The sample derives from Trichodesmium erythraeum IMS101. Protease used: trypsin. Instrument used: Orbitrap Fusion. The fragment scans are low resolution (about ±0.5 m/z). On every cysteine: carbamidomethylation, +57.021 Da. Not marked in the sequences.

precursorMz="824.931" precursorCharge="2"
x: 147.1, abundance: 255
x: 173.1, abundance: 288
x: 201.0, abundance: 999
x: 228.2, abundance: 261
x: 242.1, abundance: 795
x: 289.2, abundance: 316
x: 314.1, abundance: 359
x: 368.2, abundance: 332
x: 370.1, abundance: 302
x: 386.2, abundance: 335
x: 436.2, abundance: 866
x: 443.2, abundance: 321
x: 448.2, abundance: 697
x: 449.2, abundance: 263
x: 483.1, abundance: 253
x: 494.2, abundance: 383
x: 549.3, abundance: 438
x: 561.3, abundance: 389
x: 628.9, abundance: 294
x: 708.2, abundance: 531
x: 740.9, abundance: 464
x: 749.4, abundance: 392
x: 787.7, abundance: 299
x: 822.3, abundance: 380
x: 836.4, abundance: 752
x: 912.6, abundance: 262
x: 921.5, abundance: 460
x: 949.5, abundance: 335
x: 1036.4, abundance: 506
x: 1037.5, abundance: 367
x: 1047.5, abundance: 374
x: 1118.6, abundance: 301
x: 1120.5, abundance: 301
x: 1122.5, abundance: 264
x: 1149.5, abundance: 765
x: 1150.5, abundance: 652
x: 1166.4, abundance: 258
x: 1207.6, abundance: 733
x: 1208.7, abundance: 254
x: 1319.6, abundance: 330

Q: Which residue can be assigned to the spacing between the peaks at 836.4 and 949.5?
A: The spacing comes out at 113.1. That corresponds to leucine or isoleucine (L/I), residue mass 113.1.

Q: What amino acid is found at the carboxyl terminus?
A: Lysine, K.

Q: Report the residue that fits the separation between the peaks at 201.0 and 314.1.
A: Measured gap 113.1 versus residue mass 113.1: a match to leucine or isoleucine (L/I).

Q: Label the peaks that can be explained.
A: y1 147.1; y3 289.2; y4 436.2; y5 549.3; y7 749.4; y8 836.4; y9 949.5; y11 1120.5; y11++ 561.3; y12 1207.6; b2 201.0; b3 314.1; a2 173.1; y12 13C 1208.7

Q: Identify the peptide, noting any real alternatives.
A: AEIQSGNLSAEIFAAK
Assignment confidence: secure, 99%
Not ruled out: none in contention